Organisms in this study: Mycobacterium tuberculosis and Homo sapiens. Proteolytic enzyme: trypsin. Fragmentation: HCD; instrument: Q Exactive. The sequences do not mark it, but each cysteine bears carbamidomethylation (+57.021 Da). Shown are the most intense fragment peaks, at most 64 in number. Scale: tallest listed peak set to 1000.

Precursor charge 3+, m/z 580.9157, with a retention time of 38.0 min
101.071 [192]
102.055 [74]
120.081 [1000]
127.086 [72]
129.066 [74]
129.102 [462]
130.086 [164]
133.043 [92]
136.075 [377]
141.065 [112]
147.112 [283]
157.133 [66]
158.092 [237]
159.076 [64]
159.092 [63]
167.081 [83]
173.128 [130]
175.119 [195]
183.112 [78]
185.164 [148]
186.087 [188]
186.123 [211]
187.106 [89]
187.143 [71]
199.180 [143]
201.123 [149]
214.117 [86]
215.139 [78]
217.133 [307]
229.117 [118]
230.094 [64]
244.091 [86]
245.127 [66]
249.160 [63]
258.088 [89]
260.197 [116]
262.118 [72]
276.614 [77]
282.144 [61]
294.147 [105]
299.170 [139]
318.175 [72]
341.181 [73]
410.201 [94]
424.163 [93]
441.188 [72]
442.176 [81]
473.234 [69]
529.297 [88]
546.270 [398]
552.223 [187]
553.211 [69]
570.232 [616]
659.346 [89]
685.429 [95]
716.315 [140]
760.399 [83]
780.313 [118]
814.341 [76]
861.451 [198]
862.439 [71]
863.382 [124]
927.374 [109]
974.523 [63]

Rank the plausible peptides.
CPPSQPFFNEDQM[Oxidation]K, 0.99

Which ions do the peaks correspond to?
101.071: immonium Q
102.055: immonium E
120.081: immonium F
129.102: y1-18
130.086: y1-17
133.043: a1
147.112: y1
230.094: a2
258.088: b2
282.144: internal-PPS
294.147: y2
410.201: internal-PPSQ
424.163: b4-18
442.176: b4
473.234: y4-64
552.223: b5-18
553.211: b5-17
570.232: b5
716.315: y6-64
780.313: y6
814.341: b7
863.382: y7-64
927.374: y7

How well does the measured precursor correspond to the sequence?
The m/z should be 580.9167 in theory, so the error is -1.8 ppm.

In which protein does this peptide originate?
Mucin-5B (MUC5B, Q9HC84, Homo sapiens), residues 1200 to 1213.

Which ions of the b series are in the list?
b2, b4, b5 and b7.